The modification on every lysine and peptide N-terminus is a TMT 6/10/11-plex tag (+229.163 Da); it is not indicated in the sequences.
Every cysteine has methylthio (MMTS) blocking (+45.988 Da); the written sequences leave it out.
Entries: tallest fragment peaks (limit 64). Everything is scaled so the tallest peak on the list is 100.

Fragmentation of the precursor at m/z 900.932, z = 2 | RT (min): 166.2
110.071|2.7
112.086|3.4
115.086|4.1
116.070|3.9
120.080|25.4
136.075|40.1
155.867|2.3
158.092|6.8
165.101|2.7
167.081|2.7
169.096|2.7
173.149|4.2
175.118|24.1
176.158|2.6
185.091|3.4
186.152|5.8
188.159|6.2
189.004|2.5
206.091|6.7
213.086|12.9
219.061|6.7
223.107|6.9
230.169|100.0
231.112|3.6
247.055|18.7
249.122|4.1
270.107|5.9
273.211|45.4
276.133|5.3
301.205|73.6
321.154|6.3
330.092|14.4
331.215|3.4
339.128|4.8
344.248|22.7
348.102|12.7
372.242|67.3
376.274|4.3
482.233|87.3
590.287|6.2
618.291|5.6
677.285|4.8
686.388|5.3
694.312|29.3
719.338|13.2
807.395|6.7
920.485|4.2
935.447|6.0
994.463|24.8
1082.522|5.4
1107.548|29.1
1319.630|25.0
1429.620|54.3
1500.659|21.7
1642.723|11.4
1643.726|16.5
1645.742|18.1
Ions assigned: 175.118 -> y1 +R, 482.233 -> y4 +GSY, 694.312 -> y6 +PD, 807.395 -> y7 +I, 935.447 -> y8 +Q, 1082.522 -> y9 +F, 1429.620 -> y12 +PCT, 1500.659 -> y13 +A, 301.205 -> b1 +A, 372.242 -> b2 +A, 618.291 -> b4 +PC, 719.338 -> b5 +T, 994.463 -> b7 +FQ, 1107.548 -> b8 +I, 1319.630 -> b10 +PD, 158.092 -> y1-NH3, 321.154 -> y2-NH3, 677.285 -> y6-NH3, 273.211 -> a1, 344.248 -> a2, 169.096 -> int(AP), 185.091 -> int(PD-CO), 213.086 -> int(PD), 219.061 -> int(PC-CO), 231.112 -> int(TF-H2O), 247.055 -> int(PC), 249.122 -> int(TF), 270.107 -> int(PDG), 276.133 -> int(FQ), 330.092 -> int(PCT-H2O), 348.102 -> int(PCT), 112.086 -> imm(R-NH3), 120.080 -> imm(F), 136.075 -> imm(Y), 230.169 -> whole tag
Candidates, best first:
1) AAPCTFQIPDGSYR, very high
PTMs: only the fixed ones; Formula: C76[13C]4H122N19[15N]O23S2; Theoretical neutral mass: 1799.8538 Da; Cleavages seen: 9 of 13; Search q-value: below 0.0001; Observed mass: 1799.849 Da; Residues whose order the peaks leave open: P3-C4, P9-D10, G11-Y13

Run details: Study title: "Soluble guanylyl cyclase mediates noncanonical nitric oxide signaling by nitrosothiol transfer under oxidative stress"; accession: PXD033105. Species listed for the study: Mus musculus and Rattus norvegicus. Protein digestion was performed with trypsin. The peptides were measured on Q Exactive HF.